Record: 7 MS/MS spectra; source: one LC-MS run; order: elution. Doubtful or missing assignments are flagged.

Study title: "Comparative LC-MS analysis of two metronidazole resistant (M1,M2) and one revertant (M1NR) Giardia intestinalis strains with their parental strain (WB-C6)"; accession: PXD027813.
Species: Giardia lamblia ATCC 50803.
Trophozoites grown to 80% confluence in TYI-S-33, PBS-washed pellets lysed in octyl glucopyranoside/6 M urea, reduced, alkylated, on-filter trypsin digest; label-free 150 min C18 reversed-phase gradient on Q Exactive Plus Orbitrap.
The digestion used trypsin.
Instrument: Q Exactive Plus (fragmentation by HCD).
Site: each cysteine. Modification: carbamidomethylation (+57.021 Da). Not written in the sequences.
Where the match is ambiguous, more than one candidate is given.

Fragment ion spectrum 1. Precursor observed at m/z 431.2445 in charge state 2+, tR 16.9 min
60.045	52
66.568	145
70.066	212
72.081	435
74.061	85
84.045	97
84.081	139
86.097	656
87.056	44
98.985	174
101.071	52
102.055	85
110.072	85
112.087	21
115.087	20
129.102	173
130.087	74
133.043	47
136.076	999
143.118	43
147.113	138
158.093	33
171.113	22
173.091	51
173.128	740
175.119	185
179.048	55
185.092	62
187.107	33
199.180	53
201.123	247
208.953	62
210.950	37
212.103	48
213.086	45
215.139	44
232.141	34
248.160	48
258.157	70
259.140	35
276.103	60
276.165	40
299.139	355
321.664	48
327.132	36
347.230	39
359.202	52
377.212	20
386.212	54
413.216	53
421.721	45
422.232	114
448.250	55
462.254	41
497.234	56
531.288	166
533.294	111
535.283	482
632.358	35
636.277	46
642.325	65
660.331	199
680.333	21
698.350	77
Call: TRAGETVK - moderate, 65%
Fragment annotation:
60.045	52	unassigned
66.568	145	unassigned
70.066	212	unassigned
72.081	435	V immonium
74.061	85	a1
84.045	97	E-H2O immonium
84.081	139	K-NH3 immonium
86.097	656	unassigned
87.056	44	unassigned
98.985	174	unassigned
101.071	52	unassigned
102.055	85	E immonium
110.072	85	unassigned
112.087	21	R-NH3 immonium
115.087	20	unassigned
129.102	173	y1-H2O
130.087	74	y1-NH3
133.043	47	unassigned
136.076	999	unassigned
143.118	43	unassigned
147.113	138	y1
158.093	33	unassigned
171.113	22	unassigned
173.091	51	unassigned
173.128	740	unassigned
175.119	185	unassigned
179.048	55	unassigned
185.092	62	unassigned
187.107	33	unassigned
199.180	53	unassigned
201.123	247	unassigned
208.953	62	unassigned
210.950	37	unassigned
212.103	48	unassigned
213.086	45	unassigned
215.139	44	unassigned
232.141	34	unassigned
248.160	48	unassigned
258.157	70	b2
259.140	35	unassigned
276.103	60	unassigned
276.165	40	unassigned
299.139	355	unassigned
321.664	48	unassigned
327.132	36	unassigned
347.230	39	y3
359.202	52	unassigned
377.212	20	unassigned
386.212	54	b4
413.216	53	unassigned
421.721	45	unassigned
422.232	114	p-H2O 2+
448.250	55	unassigned
462.254	41	unassigned
497.234	56	unassigned
531.288	166	unassigned
533.294	111	y5
535.283	482	unassigned
632.358	35	unassigned
636.277	46	unassigned
642.325	65	unassigned
660.331	199	unassigned
680.333	21	unassigned
698.350	77	b7-NH3

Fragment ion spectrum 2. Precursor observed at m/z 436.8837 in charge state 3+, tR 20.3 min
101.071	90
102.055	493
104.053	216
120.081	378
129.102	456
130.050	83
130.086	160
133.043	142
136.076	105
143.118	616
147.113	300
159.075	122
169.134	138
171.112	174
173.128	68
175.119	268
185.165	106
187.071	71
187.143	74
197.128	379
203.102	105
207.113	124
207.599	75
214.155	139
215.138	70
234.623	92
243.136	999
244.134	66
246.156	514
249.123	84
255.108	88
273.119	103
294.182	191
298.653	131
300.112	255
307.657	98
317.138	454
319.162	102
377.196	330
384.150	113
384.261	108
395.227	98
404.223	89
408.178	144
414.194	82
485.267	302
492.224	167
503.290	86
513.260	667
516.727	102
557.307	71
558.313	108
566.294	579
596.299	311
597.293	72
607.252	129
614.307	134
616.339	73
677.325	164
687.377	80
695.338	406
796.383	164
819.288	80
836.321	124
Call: CRPVTEGNTFK - very high, 99%
Error: +0.0 ppm
Protein's organism: Giardia intestinalis
Fragment annotation:
101.071	90	unassigned
102.055	493	E immonium
104.053	216	unassigned
120.081	378	F immonium
129.102	456	y1-H2O
130.050	83	unassigned
130.086	160	y1-NH3
133.043	142	a1
136.076	105	unassigned
143.118	616	unassigned
147.113	300	y1
159.075	122	b2 2+
169.134	138	unassigned
171.112	174	unassigned
173.128	68	unassigned
175.119	268	unassigned
185.165	106	unassigned
187.071	71	unassigned
187.143	74	unassigned
197.128	379	unassigned
203.102	105	unassigned
207.113	124	unassigned
207.599	75	b3 2+
214.155	139	unassigned
215.138	70	unassigned
234.623	92	unassigned
243.136	999	unassigned
244.134	66	unassigned
246.156	514	unassigned
249.123	84	unassigned
255.108	88	internal GNT-H2O
273.119	103	internal GNT
294.182	191	y2
298.653	131	b5-H2O 2+
300.112	255	b2-NH3
307.657	98	b5 2+
317.138	454	b2
319.162	102	unassigned
377.196	330	unassigned
384.150	113	unassigned
384.261	108	unassigned
395.227	98	y3
404.223	89	unassigned
408.178	144	unassigned
414.194	82	b3
485.267	302	a4
492.224	167	unassigned
503.290	86	unassigned
513.260	667	b4
516.727	102	unassigned
557.307	71	unassigned
558.313	108	unassigned
566.294	579	y5
596.299	311	b5-H2O
597.293	72	unassigned
607.252	129	unassigned
614.307	134	b5
616.339	73	unassigned
677.325	164	y6-H2O
687.377	80	unassigned
695.338	406	y6
796.383	164	y7
819.288	80	unassigned
836.321	124	unassigned

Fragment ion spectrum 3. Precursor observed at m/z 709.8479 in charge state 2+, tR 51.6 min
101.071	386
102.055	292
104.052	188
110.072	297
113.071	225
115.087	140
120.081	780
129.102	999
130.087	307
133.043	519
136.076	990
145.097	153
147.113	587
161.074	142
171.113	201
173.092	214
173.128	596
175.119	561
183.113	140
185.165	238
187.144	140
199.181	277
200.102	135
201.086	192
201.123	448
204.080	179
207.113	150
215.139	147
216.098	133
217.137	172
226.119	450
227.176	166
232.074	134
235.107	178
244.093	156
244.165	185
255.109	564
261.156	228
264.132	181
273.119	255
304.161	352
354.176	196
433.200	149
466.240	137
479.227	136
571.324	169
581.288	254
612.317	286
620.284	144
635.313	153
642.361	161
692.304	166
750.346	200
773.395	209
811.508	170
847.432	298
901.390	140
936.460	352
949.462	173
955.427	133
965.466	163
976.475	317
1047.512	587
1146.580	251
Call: NGTVAEGSEQWIK - high, 90%
Error: -1.8 ppm
Protein's organism: Giardia intestinalis
Fragment annotation:
101.071	386	Q immonium
102.055	292	E immonium
104.052	188	unassigned
110.072	297	unassigned
113.071	225	unassigned
115.087	140	unassigned
120.081	780	unassigned
129.102	999	y1-H2O
130.087	307	y1-NH3
133.043	519	unassigned
136.076	990	unassigned
145.097	153	unassigned
147.113	587	y1
161.074	142	unassigned
171.113	201	unassigned
173.092	214	unassigned
173.128	596	unassigned
175.119	561	unassigned
183.113	140	unassigned
185.165	238	unassigned
187.144	140	unassigned
199.181	277	unassigned
200.102	135	unassigned
201.086	192	unassigned
201.123	448	unassigned
204.080	179	unassigned
207.113	150	unassigned
215.139	147	unassigned
216.098	133	unassigned
217.137	172	unassigned
226.119	450	unassigned
227.176	166	unassigned
232.074	134	unassigned
235.107	178	unassigned
244.093	156	unassigned
244.165	185	unassigned
255.109	564	b3-H2O
261.156	228	unassigned
264.132	181	unassigned
273.119	255	b3
304.161	352	unassigned
354.176	196	b4-H2O
433.200	149	unassigned
466.240	137	unassigned
479.227	136	unassigned
571.324	169	unassigned
581.288	254	unassigned
612.317	286	unassigned
620.284	144	unassigned
635.313	153	unassigned
642.361	161	unassigned
692.304	166	unassigned
750.346	200	unassigned
773.395	209	unassigned
811.508	170	unassigned
847.432	298	y7
901.390	140	unassigned
936.460	352	unassigned
949.462	173	unassigned
955.427	133	unassigned
965.466	163	unassigned
976.475	317	y8
1047.512	587	y9
1146.580	251	y10

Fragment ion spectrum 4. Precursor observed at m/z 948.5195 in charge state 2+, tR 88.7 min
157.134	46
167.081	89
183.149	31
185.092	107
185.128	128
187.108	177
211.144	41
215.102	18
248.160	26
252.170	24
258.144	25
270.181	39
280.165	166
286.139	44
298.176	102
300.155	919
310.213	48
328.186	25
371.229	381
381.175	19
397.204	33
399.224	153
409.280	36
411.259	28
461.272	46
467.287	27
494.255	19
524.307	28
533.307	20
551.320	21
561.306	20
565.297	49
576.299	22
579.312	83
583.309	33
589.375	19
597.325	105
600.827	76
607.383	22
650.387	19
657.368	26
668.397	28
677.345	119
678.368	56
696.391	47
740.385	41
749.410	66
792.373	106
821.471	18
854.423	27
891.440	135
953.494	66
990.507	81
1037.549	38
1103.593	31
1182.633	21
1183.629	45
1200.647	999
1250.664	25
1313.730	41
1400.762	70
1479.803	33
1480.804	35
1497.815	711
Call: IADVPSIPLVVDTDNVTK - very high, 99%
Error: -0.4 ppm
Protein's organism: Giardia intestinalis
Fragment annotation:
157.134	46	a2
167.081	89	internal PS-H2O
183.149	31	internal IP-CO
185.092	107	internal PS
185.128	128	b2
187.108	177	internal DV-CO
211.144	41	internal IP
215.102	18	internal DV
248.160	26	y2
252.170	24	unassigned
258.144	25	unassigned
270.181	39	unassigned
280.165	166	internal PSI-H2O
286.139	44	internal ADV
298.176	102	internal PSI
300.155	919	b3
310.213	48	internal PLV
328.186	25	unassigned
371.229	381	a4
381.175	19	unassigned
397.204	33	unassigned
399.224	153	b4
409.280	36	internal PLVV
411.259	28	internal SIPL
461.272	46	y4
467.287	27	unassigned
494.255	19	unassigned
524.307	28	internal PLVVD
533.307	20	unassigned
551.320	21	unassigned
561.306	20	unassigned
565.297	49	b6-H2O
576.299	22	y5
579.312	83	unassigned
583.309	33	b6
589.375	19	unassigned
597.325	105	unassigned
600.827	76	y11 2+
607.383	22	internal PSIPLV
650.387	19	unassigned
657.368	26	y12 2+
668.397	28	a7
677.345	119	y6
678.368	56	unassigned
696.391	47	b7
740.385	41	unassigned
749.410	66	y14 2+
792.373	106	y7
821.471	18	unassigned
854.423	27	unassigned
891.440	135	y8
953.494	66	unassigned
990.507	81	y9
1037.549	38	unassigned
1103.593	31	y10
1182.633	21	y11-H2O
1183.629	45	y11-NH3
1200.647	999	y11
1250.664	25	unassigned
1313.730	41	y12
1400.762	70	y13
1479.803	33	y14-H2O
1480.804	35	y14-H2O M+1
1497.815	711	y14

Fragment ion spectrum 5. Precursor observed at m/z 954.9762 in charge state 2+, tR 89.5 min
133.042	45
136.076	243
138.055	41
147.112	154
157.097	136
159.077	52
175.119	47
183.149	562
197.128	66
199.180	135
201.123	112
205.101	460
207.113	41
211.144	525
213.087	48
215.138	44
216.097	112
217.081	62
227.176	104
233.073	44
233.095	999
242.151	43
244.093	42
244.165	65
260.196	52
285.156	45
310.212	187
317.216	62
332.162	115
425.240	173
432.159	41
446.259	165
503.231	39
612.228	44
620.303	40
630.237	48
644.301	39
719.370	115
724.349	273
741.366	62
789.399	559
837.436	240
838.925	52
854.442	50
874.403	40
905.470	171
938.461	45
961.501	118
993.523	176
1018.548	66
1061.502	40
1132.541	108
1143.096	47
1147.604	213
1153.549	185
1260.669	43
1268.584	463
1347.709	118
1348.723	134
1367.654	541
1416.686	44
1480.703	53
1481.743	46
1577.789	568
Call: not identified

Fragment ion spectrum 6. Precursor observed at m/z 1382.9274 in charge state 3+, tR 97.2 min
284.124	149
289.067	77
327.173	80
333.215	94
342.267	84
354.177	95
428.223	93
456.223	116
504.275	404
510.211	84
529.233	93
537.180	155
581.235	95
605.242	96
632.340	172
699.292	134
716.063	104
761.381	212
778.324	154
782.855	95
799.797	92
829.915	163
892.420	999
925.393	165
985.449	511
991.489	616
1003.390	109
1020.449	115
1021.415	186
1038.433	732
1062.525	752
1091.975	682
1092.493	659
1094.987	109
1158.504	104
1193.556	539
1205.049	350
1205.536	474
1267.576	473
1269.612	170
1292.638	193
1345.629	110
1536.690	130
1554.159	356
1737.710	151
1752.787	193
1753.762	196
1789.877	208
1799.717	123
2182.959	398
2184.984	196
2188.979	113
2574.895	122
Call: no peptide assigned

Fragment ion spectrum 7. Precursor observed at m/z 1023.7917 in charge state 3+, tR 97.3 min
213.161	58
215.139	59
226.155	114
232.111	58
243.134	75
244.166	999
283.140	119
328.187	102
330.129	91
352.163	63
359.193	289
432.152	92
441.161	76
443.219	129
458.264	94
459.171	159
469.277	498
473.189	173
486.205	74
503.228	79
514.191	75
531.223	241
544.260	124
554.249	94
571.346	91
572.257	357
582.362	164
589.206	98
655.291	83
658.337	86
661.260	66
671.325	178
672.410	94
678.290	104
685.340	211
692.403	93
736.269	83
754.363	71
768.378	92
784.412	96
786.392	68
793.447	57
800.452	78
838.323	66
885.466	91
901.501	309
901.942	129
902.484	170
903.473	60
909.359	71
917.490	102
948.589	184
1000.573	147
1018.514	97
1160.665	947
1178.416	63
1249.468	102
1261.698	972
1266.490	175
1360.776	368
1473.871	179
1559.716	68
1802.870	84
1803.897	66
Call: no peptide assigned